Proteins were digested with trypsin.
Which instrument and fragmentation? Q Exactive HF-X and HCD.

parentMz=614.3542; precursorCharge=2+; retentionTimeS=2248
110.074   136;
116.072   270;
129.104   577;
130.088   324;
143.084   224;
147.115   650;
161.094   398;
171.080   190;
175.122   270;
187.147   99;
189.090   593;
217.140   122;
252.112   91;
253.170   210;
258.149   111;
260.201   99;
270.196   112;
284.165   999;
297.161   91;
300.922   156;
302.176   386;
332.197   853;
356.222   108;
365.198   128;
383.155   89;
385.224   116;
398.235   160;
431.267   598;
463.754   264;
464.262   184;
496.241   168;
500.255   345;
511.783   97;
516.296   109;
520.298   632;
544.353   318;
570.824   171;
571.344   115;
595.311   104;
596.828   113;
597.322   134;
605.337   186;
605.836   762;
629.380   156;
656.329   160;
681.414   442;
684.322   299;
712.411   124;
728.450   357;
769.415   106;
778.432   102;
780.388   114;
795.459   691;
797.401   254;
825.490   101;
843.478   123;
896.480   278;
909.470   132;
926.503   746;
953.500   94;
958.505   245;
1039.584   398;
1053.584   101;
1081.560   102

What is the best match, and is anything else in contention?
LRDDVLLNNR 0.99

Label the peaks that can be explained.
y1: 175.122
b2-NH3: 253.170
b2: 270.196
b3: 385.224
b4: 500.255
y4: 516.296
precursor-NH3(2+): 605.836
y5: 629.380
b6: 712.411
y6: 728.450
b7: 825.490
y7: 843.478
y8: 958.505
b9: 1053.584
Probable second peptide in the scan: STLMNHIVGQK, charge 2, m/z 614.34; its peaks: y1 147.115, b2 189.090, b3 302.176, y3 332.197, y4 431.267, y5 544.353, y6 681.414, b6 684.322, y7 795.459, b8 896.480, y8 926.503, b9 953.500, y9 1039.584, b10 1081.560